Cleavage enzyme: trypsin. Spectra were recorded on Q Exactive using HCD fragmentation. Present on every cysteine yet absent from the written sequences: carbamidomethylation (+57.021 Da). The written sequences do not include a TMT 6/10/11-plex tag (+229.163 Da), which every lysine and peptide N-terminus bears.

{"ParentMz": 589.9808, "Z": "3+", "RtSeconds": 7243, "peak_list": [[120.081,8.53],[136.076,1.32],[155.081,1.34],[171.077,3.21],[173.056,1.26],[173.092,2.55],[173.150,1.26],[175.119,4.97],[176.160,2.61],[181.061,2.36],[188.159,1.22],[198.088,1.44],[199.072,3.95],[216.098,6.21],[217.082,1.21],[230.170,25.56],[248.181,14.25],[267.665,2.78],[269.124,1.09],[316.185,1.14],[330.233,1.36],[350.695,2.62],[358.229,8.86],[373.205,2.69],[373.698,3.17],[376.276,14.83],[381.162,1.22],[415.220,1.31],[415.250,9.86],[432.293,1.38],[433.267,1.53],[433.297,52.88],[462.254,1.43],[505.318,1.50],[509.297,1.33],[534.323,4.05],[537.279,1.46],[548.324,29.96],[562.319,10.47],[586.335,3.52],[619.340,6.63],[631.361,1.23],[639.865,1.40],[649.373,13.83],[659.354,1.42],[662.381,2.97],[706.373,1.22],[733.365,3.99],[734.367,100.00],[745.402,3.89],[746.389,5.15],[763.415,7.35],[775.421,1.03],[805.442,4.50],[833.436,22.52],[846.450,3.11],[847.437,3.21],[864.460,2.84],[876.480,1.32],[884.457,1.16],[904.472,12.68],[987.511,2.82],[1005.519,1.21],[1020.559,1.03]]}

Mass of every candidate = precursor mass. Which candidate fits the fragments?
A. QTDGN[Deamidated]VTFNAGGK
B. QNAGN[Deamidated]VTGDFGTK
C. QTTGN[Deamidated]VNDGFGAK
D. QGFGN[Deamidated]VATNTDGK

Answer: D
b and y ions matched in the spectrum: 4 for A, 2 for B, 2 for C and 14 for D.

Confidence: very high
Fragment matches: 376.276 [y1]; 433.297 [y2]; 548.324 [y3]; 649.373 [y4]; 763.415 [y5]; 864.460 [y6]; 358.229 [b1]; 415.250 [b2]; 562.319 [b3]; 619.340 [b4]; 734.367 [b5]; 833.436 [b6]; 904.472 [b7]; 1005.519 [b8]; 631.361 [y4-H2O]; 316.185 [y4-H2O 2+]; 745.402 [y5-H2O]; 746.389 [y5-NH3]; 373.205 [y5-H2O 2+]; 373.698 [y5-NH3 2+]; 846.450 [y6-H2O]; 847.437 [y6-NH3]; 987.511 [b8-H2O]; 330.233 [a1]; 534.323 [a3]; 706.373 [a5]; 805.442 [a6]; 876.480 [a7]; 155.081 [int. AT-H2O]; 173.056 [int. GN[Deamidated]]; 173.092 [int. AT]; 198.088 [int. TN-H2O]; 199.072 [int. TD-H2O]; 216.098 [int. TN]; 217.082 [int. TD]; 120.081 [immonium F]; 230.170 [tag ion]